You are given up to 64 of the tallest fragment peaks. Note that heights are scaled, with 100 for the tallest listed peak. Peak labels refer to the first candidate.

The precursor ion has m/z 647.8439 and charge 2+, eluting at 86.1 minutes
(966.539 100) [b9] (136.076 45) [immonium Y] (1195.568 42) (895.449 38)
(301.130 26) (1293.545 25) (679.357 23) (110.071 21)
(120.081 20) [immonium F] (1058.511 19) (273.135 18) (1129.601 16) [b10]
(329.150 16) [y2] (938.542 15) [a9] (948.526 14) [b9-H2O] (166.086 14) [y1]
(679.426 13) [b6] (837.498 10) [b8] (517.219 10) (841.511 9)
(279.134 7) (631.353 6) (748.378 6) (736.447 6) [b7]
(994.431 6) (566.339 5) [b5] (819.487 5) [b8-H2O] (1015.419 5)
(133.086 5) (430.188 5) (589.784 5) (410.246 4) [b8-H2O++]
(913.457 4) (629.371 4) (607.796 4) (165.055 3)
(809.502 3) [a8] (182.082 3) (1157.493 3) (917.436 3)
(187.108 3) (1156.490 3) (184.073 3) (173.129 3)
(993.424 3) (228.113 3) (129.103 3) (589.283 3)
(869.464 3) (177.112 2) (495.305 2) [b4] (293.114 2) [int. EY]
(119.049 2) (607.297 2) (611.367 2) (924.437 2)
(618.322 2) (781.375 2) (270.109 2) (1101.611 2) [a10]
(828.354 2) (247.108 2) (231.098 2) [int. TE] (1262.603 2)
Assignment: RPIQALGTEYF [confident]
Modified residues: none
Precursor mass error: +1.2 ppm
Protein: IgGFc-binding protein (FCGBP, Q9Y6R7)
Protein's organism: Homo sapiens
Observed mass: 1293.673 Da
Stretches of unproven order: R1-Q4

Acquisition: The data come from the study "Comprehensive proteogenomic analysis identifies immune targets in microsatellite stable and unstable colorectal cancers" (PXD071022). The sample derives from Homo sapiens. Experimental condition: material: primary tumor tissue (colon); clinical group: colorectal adenocarcinoma; extract: HLA class I peptides (W6/32 immunoprecipitation). Enzyme field: none; sample not digested. Acquired on Orbitrap Ascend.